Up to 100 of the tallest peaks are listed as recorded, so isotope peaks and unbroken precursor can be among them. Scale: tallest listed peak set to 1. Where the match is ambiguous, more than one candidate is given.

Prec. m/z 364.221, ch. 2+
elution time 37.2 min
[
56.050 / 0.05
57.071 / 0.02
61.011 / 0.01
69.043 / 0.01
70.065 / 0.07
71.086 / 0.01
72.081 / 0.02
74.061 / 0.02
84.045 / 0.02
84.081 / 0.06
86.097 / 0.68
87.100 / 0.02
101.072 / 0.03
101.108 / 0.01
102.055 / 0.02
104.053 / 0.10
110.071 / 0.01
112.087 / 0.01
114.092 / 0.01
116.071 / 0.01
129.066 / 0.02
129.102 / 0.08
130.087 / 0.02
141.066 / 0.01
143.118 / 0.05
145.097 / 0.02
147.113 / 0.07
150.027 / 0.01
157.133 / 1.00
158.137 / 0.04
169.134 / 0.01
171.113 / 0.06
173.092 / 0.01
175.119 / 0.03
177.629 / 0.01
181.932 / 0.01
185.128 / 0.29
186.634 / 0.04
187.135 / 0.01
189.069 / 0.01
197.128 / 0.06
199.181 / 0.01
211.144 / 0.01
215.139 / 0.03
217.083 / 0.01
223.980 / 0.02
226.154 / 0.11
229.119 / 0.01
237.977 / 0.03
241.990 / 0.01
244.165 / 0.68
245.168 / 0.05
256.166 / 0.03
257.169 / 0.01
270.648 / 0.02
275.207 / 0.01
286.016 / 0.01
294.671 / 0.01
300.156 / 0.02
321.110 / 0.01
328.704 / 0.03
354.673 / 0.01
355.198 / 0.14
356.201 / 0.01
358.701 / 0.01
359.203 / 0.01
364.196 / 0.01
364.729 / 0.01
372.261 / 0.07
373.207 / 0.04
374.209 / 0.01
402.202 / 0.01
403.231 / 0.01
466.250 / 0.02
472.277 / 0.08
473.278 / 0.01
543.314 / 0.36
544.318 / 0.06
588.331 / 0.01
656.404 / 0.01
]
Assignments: 157.133 a2+, 86.097 immonium L/I, 244.165 y2+, 543.314 y5+, 185.128 b2+, 355.198 y3-H2O+, 226.154 y2-H2O+, 129.102 y1-H2O+, 472.277 y4+, 70.065 immonium P, 147.113 y1+, 84.081 immonium K-NH3, 171.113 int(AV), 544.318 y5+ 13C, 245.168 y2+ 13C, 143.118 int(AV-CO), 373.207 y3+, 158.137 a2+ 13C, 328.704 y6++, 256.166 b3+, 72.081 immonium V, 300.156 int(AVE), 87.100 immonium L/I 13C, 102.055 immonium E, 84.045 immonium E-H2O, 130.087 y1-NH3+, 356.201 y3-H2O+ 13C, 101.108 immonium K, 656.404 y6+, 473.278 y4+ 13C, 374.209 y3+ 13C, 257.169 b3+ 13C, 229.119 int(VE)
Best match: ALAVEPK
Confidence in the match: 99%
Lower-ranked matches: none close
PTMs: none | Elemental formula: C33H58N8O10 | Calculated mass: 726.4276 Da | Intensity explained: 84% | Cleavages seen: 6 of 6 | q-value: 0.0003 | Protein match: Sulfate/thiosulfate import ATP-binding protein CysA (cysA, Q9I6L0) | Location: 150-156 | Protein's organism: Pseudomonas aeruginosa

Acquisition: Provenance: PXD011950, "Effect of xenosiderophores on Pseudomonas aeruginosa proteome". The sample was prepared from Pseudomonas aeruginosa PAO1. Experimental condition: strain: PAO1; material: cell lysate; medium: iron-starvation medium. Protein digestion was performed with trypsin. Instrument | Q Exactive.